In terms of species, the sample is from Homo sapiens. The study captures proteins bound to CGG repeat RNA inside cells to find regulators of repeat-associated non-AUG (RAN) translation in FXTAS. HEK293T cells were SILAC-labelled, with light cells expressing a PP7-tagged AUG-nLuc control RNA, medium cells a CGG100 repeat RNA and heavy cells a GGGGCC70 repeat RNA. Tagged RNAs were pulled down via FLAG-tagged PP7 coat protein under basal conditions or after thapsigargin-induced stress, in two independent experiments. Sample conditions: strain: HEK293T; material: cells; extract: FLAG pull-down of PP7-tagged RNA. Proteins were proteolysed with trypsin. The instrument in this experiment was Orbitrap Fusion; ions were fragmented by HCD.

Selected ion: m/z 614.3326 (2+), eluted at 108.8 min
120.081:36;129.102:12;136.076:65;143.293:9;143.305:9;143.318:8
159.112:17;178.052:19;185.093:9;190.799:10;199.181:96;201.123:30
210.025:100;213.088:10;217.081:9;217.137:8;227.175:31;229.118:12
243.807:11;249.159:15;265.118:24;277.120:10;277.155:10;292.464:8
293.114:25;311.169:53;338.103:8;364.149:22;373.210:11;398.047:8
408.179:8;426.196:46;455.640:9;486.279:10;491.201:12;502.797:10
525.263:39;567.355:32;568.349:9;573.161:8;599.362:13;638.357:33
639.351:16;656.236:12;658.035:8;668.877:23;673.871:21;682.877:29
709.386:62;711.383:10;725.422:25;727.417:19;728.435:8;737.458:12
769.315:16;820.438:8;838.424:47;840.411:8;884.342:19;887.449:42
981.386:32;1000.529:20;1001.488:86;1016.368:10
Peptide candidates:
  LLYEALVDC[+57.0215]K[+4.0251] [0.99]
PTMs: carbamidomethylation on C9 and a SILAC label on K10; Mass error: -1.0 ppm; Intensity explained: 38%; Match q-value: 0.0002; Taxon: Homo sapiens; Residues the ladder does not order: A5-L6, C9-K10
Peak assignments:
m/z 136.076: immonium Y
m/z 199.181: a2
m/z 227.175: b2
m/z 311.169: y2
m/z 364.149: int(YEA)
m/z 408.179: y3-H2O
m/z 426.196: y3
m/z 525.263: y4
m/z 709.386: y6
m/z 838.424: y7
m/z 1001.488: y8